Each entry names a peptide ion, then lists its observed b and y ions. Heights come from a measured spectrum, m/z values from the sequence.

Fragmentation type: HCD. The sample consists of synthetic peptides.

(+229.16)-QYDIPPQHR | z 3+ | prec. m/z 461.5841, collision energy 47
```text
175.119	659 "y1"
269.148	90 "y4++"
312.178	130 "y2"
358.229	669 "b1"
440.236	130 "y3"
521.292	230 "b2"
537.289	559 "y4"
634.342	220 "y5"
636.319	999 "b3"
749.403	30 "b4"
```

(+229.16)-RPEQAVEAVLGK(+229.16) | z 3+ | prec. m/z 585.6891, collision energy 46
```text
193.639	10 "b1++"
306.687	280 "b3++"
370.716	370 "b4++"
376.276	240 "y1"
386.271	160 "b1"
406.235	450 "b5++"
433.297	999 "y2"
455.769	320 "b6++"
520.290	849 "b7++"
546.381	679 "y3"
555.809	240 "b8++"
605.343	20 "b9++"
612.367	140 "b3"
645.450	160 "y4"
716.487	110 "y5"
740.425	130 "b4"
811.462	190 "b5"
845.529	70 "y6"
910.531	70 "b6"
944.598	10 "y7"
1039.573	270 "b7"
1110.610	110 "b8"
1209.679	20 "b9"
```

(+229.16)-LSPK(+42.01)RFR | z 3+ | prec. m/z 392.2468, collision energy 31
```text
175.119	519 "y1"
322.187	460 "y2"
343.254	519 "b1"
373.227	190 "y5++"
416.743	250 "y6++"
427.276	500 "b5++"
430.286	999 "b2"
500.811	230 "b6++"
697.445	60 "b4"
```

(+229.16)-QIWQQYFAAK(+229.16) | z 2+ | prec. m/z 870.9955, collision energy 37
```text
358.229	999 "b1"
376.276	360 "y1"
447.313	290 "y2"
471.313	559 "b2"
518.350	280 "y3"
657.392	270 "b3"
665.418	270 "y4"
785.451	250 "b4"
828.482	250 "y5"
913.509	260 "b5"
956.540	150 "y6"
1076.573	150 "b6"
1084.599	120 "y7"
1223.641	100 "b7"
1270.678	160 "y8"
1294.678	70 "b8"
1365.715	40 "b9"
1383.762	60 "y9"
```

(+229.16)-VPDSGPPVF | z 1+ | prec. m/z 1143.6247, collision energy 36
```text
265.155	30 "y2"
329.239	999 "b1"
362.207	180 "y3"
426.291	30 "b2"
459.260	829 "y4"
516.282	30 "y5"
541.318	659 "b3"
603.314	10 "y6"
628.350	210 "b4"
685.372	360 "b5"
782.425	140 "b6"
815.393	170 "y8"
879.477	30 "b7"
978.546	50 "b8"
```

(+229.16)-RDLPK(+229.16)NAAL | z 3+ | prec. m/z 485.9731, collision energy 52
```text
132.102	330 "y1"
193.639	300 "b1++"
203.139	110 "y2"
251.153	999 "b2++"
307.695	90 "b3++"
356.221	90 "b4++"
478.311	10 "y7++"
501.298	320 "b2"
534.850	70 "b5++"
591.872	70 "b6++"
614.382	80 "b3"
711.435	170 "b4"
842.530	20 "y6"
1070.641	10 "y8"
```